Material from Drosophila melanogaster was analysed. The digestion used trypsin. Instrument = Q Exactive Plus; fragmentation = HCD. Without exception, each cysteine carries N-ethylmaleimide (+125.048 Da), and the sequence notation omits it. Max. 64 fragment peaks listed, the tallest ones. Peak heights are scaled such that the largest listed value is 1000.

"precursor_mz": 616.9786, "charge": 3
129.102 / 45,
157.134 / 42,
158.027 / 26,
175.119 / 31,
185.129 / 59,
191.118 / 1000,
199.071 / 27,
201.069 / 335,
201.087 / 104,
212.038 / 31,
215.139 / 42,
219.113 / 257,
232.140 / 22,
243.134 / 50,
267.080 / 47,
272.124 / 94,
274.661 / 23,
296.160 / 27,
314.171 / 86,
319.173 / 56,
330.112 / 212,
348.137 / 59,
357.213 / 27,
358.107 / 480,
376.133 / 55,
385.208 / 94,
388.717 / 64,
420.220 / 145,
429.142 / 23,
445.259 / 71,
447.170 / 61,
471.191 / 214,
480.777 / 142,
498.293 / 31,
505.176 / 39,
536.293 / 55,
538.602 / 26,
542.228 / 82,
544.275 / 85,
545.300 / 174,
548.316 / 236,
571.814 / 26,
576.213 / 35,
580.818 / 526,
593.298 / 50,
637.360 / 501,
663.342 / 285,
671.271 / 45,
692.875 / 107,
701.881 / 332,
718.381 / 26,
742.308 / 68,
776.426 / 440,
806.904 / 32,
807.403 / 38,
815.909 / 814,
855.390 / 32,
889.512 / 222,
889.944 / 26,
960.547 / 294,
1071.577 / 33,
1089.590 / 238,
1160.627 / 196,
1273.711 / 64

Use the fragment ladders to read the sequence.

For the precursor at m/z 616.9786 in charge state 3+, the neutral mass is 1847.914 Da.

Series: y; read from: C-terminus; start: water plus a proton (19.018):
y1 175.119: +156.101 = R
y2 232.140: +57.021 = G
y3 319.173: +87.033 = S
y4 420.220: +101.047 = T
y5 548.316: +128.096 = K
y6 663.342: +115.026 = D
y7 776.426: +113.084 = L/I
y8 889.512: +113.086 = L/I
y9 960.547: +71.035 = A
y10 1089.590: +129.043 = E
y11 1160.627: +71.037 = A
y12 1273.711: +113.084 = L/I
Gap from the last y ion to MH+: 575.21 = a stretch that the mass alone does not identify

From a start of one proton (1.007), the b ions read from the N-terminal end:
b2 219.113: +218.106 = a mass that would fit A + F
b3 447.170: +228.057 = C(+125.05)
b4 576.213: +129.043 = E

These steps get as far as [218.106 Da]CELAEALLDKTSGR, leaving the gaps open. Mass does not tell L from I, so L stands for either.

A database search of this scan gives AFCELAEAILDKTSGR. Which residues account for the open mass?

Gap 218.106 -> AF (218.106)
The whole peptide comes to 1847.909 Da, against 1847.914 measured.

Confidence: 0.99
Peak assignments: 157.13 (internal LA-CO), 175.12 (y1), 185.13 (internal LA), 191.12 (a2), 201.09 (internal AE), 215.14 (internal EL-CO), 219.11 (b2), 232.14 (y2), 243.13 (internal EL), 272.12 (internal AEA), 274.66 (y5++), 296.16 (internal ELA-H2O), 314.17 (internal ELA), 319.17 (y3), 330.11 (internal CE-CO), 348.14 (internal FC-CO), 357.21 (internal LDK), 358.11 (internal CE), 376.13 (internal FC), 385.21 (internal LAEA), 388.72 (y7++), 420.22 (y4), 445.26 (y8++), 447.17 (b3), 471.19 (internal CEL), 480.78 (y9++), 505.18 (internal FCE), 536.29 (y10-H2O++), 542.23 (internal CELA), 544.28 (y14+++), 545.30 (y10++), 548.32 (y5), 571.81 (y11-H2O++), 576.21 (b4), 580.82 (y11++), 593.30 (y15+++), 637.36 (y12++), 663.34 (y6), 692.88 (y13-H2O++), 701.88 (y13++), 776.43 (y7), 806.90 (y14-H2O++), 807.40 (y14-NH3++), 815.91 (y14++), 889.51 (y8), 960.55 (y9), 1071.58 (y10-H2O), 1089.59 (y10), 1160.63 (y11), 1273.71 (y12)